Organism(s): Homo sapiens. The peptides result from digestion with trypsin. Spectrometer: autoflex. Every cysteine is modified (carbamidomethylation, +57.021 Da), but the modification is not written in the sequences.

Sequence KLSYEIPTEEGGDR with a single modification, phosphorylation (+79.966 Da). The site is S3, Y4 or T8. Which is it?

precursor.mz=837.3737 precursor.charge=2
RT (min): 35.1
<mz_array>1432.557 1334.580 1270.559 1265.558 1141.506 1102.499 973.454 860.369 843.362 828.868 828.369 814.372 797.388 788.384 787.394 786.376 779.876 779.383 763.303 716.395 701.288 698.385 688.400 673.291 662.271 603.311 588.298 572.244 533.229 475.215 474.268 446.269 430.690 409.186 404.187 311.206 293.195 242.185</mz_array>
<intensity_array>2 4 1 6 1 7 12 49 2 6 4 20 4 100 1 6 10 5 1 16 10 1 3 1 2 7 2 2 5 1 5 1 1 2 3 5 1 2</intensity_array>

S3 is the modified position, so the peptide reads KLS[+79.9663]YEIPTEEGGDR. Modification at S3 explains b(3) at 409.186 and y(11) at 1265.558; modification at Y4 does not. It is S3, and not T8, that fits b(6) at 814.372, y(8) at 860.369 and y(9) at 973.454.

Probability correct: 99%
Peak assignments:
b(2): 242.185
b(3)-98: 311.206
y(4): 404.187
b(3): 409.186
y(8)^2+: 430.690
b(4)-98: 474.268
y(5): 533.229
b(4): 572.244
b(5)-98: 603.311
y(6): 662.271
a(5): 673.291
b(5): 701.288
b(6)-98: 716.395
a(6): 786.376
parent-98^2+: 788.384
b(6): 814.372
parent-18^2+: 828.369
parent-18^2+ 13C: 828.868
y(8): 860.369
y(9): 973.454
y(10): 1102.499
b(9): 1141.506
y(11): 1265.558
b(10): 1270.559
y(12)-98: 1334.580
y(12): 1432.557